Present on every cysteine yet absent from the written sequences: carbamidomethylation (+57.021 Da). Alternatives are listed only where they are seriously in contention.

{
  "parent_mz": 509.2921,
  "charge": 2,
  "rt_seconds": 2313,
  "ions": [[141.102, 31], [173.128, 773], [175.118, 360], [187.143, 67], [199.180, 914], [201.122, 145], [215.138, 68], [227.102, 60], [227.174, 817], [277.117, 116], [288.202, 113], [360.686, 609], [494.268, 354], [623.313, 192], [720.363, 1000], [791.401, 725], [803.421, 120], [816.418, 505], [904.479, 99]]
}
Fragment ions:
  175.118 y1
  199.180 a2
  227.102 int. PQ[Deamidated]
  227.174 b2
  360.686 y6++
  494.268 y4
  623.313 y5
  720.363 y6
  791.401 y7
  904.479 y8
Assignment: LLAPQ[Deamidated]YVGR
Certainty: 99%
Close rivals: nothing close
Modifications: deamidation on Q5 | Theoretical neutral mass: 1016.5655 Da | Backbone bonds with an ion: 6 of 8 | Residues the ladder does not order: Y6-G8

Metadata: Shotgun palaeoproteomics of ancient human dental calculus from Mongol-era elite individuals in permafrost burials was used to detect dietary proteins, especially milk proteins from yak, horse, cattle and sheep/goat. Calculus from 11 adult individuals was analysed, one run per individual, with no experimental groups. Dental calculus demineralised and proteins extracted by SP3 modified for calculus, trypsin digestion; nanoLC on C18 HSS T3 column, Q Exactive or Q Exactive HF, data-dependent top-12 HCD. Conditions of this sample: organism: Homo sapiens; material: dental calculus (archaeological); extract: SP3 protein extraction, trypsin digest. The digesting enzyme was trypsin.